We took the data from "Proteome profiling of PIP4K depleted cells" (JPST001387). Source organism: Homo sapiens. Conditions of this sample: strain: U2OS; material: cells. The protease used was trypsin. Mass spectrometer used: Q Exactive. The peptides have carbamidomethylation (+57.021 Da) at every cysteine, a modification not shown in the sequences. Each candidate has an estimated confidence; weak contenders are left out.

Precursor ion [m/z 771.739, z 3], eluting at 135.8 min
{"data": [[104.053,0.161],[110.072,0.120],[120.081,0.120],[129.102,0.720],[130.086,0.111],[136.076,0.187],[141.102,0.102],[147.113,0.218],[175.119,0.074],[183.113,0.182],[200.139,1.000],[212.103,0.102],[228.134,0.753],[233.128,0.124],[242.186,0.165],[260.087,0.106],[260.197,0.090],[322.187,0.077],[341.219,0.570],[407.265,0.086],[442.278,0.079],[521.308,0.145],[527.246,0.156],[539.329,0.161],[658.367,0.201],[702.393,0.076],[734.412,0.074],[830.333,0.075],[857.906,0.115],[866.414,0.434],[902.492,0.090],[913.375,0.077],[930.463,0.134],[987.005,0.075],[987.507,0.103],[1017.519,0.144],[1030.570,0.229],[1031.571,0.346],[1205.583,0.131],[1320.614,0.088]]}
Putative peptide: NLILKPGGSLDGMDMLHNFLK
Chance of being right: 99%
Mods: none
Formula: C103H169N27O29S2
Bond coverage: 13 of 20
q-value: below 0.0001
Neutral mass: 2312.195 Da
Interpreted peaks: M immonium (104.053) | H immonium (110.072) | F immonium (120.081) | y1-18 (129.102) | y1-17 (130.086) | y1 (147.113) | a2 (200.139) | int PGG (212.103) | b2 (228.134) | y2-18 (242.186) | y2 (260.197) | b3 (341.219) | y3 (407.265) | y4 (521.308) | int PGGSLD (527.246) | y5 (658.367) | y16-17(2+) (857.906) | y16(2+) (866.414) | y7 (902.492) | y17(2+) (930.463) | y18(2+) (987.005) | y18(2+) iso1 (987.507) | y8 (1017.519) | y10 (1205.583) | y11 (1320.614)